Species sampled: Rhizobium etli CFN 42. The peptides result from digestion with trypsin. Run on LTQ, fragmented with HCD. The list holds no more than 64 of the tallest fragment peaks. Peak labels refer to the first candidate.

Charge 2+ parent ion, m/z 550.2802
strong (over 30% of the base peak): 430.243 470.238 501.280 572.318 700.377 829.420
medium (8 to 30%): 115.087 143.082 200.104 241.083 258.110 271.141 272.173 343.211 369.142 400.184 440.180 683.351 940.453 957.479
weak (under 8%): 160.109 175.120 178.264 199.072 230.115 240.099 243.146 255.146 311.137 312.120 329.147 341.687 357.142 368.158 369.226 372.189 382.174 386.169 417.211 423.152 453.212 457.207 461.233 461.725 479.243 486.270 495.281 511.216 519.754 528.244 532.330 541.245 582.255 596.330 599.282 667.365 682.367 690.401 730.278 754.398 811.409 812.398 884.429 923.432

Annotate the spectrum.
{"y1": 175.120, "y2": 272.173, "y3": 343.211, "y4": 430.243, "y5": 501.280, "y6": 572.318, "y7": 700.377, "y8": 829.420, "y9": 957.479, "y9 2+": 479.243, "b2": 143.082, "b3": 271.141, "b4": 400.184, "b5": 528.244, "b6": 599.282, "y2-NH3": 255.146, "y7-H2O": 682.367, "y7-NH3": 683.351, "y7-H2O 2+": 341.687, "y8-H2O": 811.409, "y8-NH3": 812.398, "y9-NH3": 940.453, "y9-H2O 2+": 470.238, "b4-H2O": 382.174, "b5-NH3": 511.216, "b6-NH3": 582.255, "a2": 115.087, "a3": 243.146, "a4": 372.189, "int AQ": 200.104, "int AAS": 230.115, "int QE-H2O": 240.099, "int QE": 258.110, "int AQE-H2O": 311.137, "int AQE": 329.147, "int QEQ-H2O": 368.158, "int QEQ": 386.169, "int AQEQ": 457.207}

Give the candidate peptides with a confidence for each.
AAQEQAASAPR [high]

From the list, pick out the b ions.
b2, b3, b4, b5 and b6.

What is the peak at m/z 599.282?
m/z 599.282 corresponds to b6, i.e. the first 6 residues (AAQEQA), charge 1+.